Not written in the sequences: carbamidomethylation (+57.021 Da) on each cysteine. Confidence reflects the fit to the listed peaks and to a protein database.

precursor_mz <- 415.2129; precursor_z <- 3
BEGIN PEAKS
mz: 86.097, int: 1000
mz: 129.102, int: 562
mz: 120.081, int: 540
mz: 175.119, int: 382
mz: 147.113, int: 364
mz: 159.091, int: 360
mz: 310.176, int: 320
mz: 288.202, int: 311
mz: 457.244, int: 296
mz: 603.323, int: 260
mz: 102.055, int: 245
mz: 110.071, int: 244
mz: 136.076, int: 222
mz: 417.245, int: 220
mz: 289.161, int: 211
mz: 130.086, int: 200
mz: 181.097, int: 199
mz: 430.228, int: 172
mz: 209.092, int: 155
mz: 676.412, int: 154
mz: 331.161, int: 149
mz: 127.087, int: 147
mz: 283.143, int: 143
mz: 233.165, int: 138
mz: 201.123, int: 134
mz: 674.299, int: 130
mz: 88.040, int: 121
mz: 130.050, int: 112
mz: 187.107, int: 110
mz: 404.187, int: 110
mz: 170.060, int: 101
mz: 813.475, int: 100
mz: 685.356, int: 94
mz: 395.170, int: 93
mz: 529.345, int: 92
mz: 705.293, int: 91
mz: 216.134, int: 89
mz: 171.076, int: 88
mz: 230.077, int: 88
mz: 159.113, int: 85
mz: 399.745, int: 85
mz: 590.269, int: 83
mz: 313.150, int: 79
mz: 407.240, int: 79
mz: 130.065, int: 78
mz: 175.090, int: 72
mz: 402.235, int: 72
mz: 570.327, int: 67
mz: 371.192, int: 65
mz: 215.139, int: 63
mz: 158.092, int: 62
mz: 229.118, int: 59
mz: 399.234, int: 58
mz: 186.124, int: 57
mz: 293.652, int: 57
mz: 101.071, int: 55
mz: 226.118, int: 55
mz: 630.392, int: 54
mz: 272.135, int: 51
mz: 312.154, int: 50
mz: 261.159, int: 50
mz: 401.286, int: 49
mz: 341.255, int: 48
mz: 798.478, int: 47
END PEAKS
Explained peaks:
147.113,y(1)+ +K
310.176,y(2)+ +Y
457.244,y(3)+ +F
570.327,y(4)+ +L
685.356,y(5)+ +D
216.134,b(2)+ +SK
331.161,b(3)+ +D
430.228,b(4)+ +V
674.299,b(6)+ +ED
129.102,y(1)-H2O+
130.086,y(1)-NH3+
313.150,b(3)-H2O+
402.235,a(4)+
86.097,immonium L/I
88.040,immonium D
102.055,immonium E
120.081,immonium F
136.076,immonium Y
Call: SKDVEDLFYK
Est. probability: 99%
Competing matches: none found
Share of listed intensity explained: 47% | Bonds covered: 8 of 9 | Species: Dicentrarchus labrax

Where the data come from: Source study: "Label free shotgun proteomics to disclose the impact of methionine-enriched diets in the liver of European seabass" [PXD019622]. Origin (species): Dicentrarchus labrax. Experimental condition: material: liver; time: 85 days of feeding. Protease for the digest: trypsin. Note that the instrument was Q Exactive.